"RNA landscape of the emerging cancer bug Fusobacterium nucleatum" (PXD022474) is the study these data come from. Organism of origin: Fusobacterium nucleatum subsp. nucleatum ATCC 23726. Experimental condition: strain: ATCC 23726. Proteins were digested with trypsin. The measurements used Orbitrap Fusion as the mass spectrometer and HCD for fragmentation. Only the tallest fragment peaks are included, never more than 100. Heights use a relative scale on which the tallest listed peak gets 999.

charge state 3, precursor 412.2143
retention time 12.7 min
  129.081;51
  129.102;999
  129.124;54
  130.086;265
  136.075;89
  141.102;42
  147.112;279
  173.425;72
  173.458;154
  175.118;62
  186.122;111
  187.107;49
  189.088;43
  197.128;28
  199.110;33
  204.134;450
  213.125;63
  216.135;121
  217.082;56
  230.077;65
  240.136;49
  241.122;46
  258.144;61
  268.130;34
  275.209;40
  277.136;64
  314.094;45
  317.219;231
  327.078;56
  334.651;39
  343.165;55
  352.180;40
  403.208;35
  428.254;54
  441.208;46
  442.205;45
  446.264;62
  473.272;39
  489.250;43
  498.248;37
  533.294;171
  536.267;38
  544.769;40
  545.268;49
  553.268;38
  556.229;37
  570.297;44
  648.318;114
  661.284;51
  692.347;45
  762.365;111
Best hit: KESKNDSELGK
Posterior probability: 99%
Alternatives: none
PTMs: none
Mass error: +0.8 ppm
Matched intensity: 73%
Cleavages seen: 8 of 10
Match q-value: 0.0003
Organism: Fusobacterium nucleatum
Residues the ladder does not order: K1-E2, S3-K4
Peak assignments: 147.112 = y1, 204.134 = y2, 317.219 = y3, 446.264 = y4, 533.294 = y5, 648.318 = y6, 762.365 = y7, 489.250 = y9^2, 258.144 = b2, 473.272 = b4, 544.769 = b10^2, 129.102 = y1-H2O, 130.086 = y1-NH3, 186.122 = y2-H2O, 187.107 = y2-NH3, 428.254 = y4-H2O, 240.136 = b2-H2O, 241.122 = b2-NH3, 570.297 = b5-NH3, 343.165 = b6-NH3^2, 189.088 = int(ES-CO), 216.135 = int(SK), 217.082 = int(ES), 230.077 = int(ND), 545.268 = b10^2 iso1